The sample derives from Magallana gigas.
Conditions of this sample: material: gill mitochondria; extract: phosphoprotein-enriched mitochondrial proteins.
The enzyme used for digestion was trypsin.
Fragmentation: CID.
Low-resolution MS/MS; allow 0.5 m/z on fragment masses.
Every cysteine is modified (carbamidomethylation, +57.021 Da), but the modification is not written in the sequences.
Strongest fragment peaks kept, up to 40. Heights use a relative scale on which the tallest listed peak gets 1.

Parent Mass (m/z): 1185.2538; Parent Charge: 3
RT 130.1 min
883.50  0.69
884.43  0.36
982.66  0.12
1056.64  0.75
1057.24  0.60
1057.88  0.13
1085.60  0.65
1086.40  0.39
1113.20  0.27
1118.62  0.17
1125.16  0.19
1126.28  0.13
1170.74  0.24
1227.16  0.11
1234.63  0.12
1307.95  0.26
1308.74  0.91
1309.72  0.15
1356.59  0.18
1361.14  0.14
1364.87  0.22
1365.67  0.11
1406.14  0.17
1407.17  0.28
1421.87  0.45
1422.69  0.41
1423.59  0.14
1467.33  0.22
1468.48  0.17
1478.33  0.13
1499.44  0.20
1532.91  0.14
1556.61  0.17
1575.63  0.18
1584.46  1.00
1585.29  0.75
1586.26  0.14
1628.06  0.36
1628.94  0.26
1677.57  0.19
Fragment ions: [(883.50, "y8"), (1113.20, "y21^2"), (1170.74, "y22^2"), (1234.63, "y23^2"), (1307.95, "y24^2"), (1364.87, "y25^2"), (1421.87, "y26^2"), (1478.33, "y27^2"), (1584.46, "y29^2"), (1056.64, "y29^3"), (1628.06, "y30^2"), (1085.60, "y30^3"), (982.66, "b18^2 or y9"), (1118.62, "y31^3 or b21^2"), (1677.57, "y31^2 or y16"), (884.43, "y8 isotope")]
Best match: VTVSPDLNIFQDTSDDESTATTYAVPELKPTAK (0.90)
Modified residues: none; Chemical formula: C155H245N37O58; Monoisotopic mass: 3552.7359 Da; Mass error: +1.0 ppm; Backbone bonds with an ion: 10 of 32; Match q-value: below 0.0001; Precursor neutral mass: 3552.740 Da; Order taken from the database: V1-V3, P5-D6, T13-V25, P26-K33